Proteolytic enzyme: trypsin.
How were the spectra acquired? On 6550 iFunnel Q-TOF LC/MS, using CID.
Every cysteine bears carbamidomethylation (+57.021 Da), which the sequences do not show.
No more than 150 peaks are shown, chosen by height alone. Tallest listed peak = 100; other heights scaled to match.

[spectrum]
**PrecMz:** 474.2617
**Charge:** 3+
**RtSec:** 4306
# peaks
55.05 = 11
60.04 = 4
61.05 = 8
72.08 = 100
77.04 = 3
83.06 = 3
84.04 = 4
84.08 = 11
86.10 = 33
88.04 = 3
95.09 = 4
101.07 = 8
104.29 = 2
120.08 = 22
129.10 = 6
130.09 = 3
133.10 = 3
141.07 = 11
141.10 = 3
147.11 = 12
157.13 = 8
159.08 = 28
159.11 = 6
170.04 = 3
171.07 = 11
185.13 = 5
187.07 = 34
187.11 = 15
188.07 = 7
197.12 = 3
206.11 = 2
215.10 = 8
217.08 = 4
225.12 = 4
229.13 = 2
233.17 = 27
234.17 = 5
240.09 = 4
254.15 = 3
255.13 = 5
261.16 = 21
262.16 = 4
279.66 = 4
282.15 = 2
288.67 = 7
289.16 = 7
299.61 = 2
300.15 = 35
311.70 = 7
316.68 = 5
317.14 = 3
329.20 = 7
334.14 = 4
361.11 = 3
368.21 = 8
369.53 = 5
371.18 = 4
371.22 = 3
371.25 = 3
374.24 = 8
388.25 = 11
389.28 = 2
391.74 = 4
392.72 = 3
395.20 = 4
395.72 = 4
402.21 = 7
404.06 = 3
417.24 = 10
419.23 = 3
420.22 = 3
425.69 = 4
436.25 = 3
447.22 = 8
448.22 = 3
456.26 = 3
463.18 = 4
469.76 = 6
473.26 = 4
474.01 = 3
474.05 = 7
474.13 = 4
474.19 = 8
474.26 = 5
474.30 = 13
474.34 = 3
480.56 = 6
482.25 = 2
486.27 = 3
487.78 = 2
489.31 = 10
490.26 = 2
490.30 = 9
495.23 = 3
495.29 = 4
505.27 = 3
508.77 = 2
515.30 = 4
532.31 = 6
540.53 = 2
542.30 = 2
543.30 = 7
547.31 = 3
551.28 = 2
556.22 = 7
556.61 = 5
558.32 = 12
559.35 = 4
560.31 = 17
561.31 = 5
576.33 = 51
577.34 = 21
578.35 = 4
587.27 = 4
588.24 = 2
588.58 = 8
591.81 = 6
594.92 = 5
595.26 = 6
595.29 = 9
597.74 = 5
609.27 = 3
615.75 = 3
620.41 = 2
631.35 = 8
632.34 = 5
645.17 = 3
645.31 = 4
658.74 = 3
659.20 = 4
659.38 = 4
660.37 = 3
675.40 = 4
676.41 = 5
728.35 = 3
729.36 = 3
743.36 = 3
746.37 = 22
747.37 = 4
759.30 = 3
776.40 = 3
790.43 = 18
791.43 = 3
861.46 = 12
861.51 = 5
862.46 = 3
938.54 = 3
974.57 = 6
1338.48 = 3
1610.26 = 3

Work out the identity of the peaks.
y1 +K = 147.11, y3 +QL = 388.25, y4 +T = 489.31, y5 +S = 576.33, y5++ = 288.67, y6 +V = 675.40, y7 +D = 790.43, y7++ = 395.72, y8 +A = 861.46, y9 +L = 974.57, y9++ = 487.78, b2 +GE = 187.07, b3 +L = 300.15, b4 +F = 447.22, b5 +L = 560.31, b6 +A = 631.35, b7 +D = 746.37, y1-NH3 = 130.09, y3-NH3 = 371.22, y5-H2O = 558.32, y5-H2O++ = 279.66, y6-H2O++ = 329.20, b3-H2O = 282.15, b5-H2O = 542.30, b7-H2O = 728.35, a2 = 159.08, a4 = 419.23, precursor+++ = 474.26, int VS-CO = 159.11, int VS = 187.11, int DV = 215.10, int LF-CO = 233.17, int LF = 261.16, int STQ = 317.14, int LFL = 374.24, imm(V) = 72.08, imm(E-H2O) = 84.04, imm(K-NH3) = 84.08, imm(L/I) = 86.10, imm(D) = 88.04, imm(Q) = 101.07, imm(F) = 120.08, b2 iso1 = 188.07, int LF-CO iso1 = 234.17, int LF iso1 = 262.16, b4 iso1 = 448.22, b5 iso1 = 561.31, y5 iso1 = 577.34, y5 iso2 = 578.35, b7-H2O iso1 = 729.36, b7 iso1 = 747.37, y7 iso1 = 791.43, y8 iso1 = 862.46

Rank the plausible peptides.
1. GELFLADVSTQLK (prob. 0.99)

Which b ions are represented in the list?
b2, b3, b4, b5, b6 and b7.